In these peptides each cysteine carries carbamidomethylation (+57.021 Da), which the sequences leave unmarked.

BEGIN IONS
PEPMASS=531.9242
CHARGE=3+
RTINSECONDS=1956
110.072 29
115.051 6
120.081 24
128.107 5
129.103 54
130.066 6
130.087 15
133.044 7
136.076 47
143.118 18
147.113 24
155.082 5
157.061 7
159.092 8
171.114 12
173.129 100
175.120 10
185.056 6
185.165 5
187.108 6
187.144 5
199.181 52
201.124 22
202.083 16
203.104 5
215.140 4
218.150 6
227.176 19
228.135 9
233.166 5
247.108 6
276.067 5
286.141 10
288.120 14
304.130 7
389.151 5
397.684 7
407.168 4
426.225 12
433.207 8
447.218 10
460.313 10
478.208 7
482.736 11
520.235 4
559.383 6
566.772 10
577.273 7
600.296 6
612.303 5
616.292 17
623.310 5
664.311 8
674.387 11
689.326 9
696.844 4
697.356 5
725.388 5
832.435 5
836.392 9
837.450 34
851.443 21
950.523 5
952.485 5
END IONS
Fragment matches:
y1 +K 147.11
y2 +A 218.15
y6 616.29
y11²⁺ 623.31
y12²⁺ +F 696.84
b2 +SN 202.08
b10²⁺ 566.77
y1-H2O 129.10
y1-NH3 130.09
y2-NH3 201.12
b2-NH3 185.06
Imm-F 120.08
Imm-C(cam) 133.04
Proposed peptide: SNFLCDLKPGDEAK (90%)
Modifications: only the fixed ones; Chemical formula: C68H108N18O24S; Monoisotopic mass: 1592.7505 Da; Explained intensity: 25%; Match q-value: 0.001; Specificity: one end was not made by the enzyme

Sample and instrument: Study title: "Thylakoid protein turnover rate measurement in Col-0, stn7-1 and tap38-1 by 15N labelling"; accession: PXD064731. Taxonomy: Arabidopsis thaliana. Sample details: strain: Col-0; genotype: wild type; treatment: 15N metabolic labelling. Enzymatic digestion was performed using trypsin. The mass spectrometer used was Orbitrap Exploris 240, with HCD as the fragmentation method.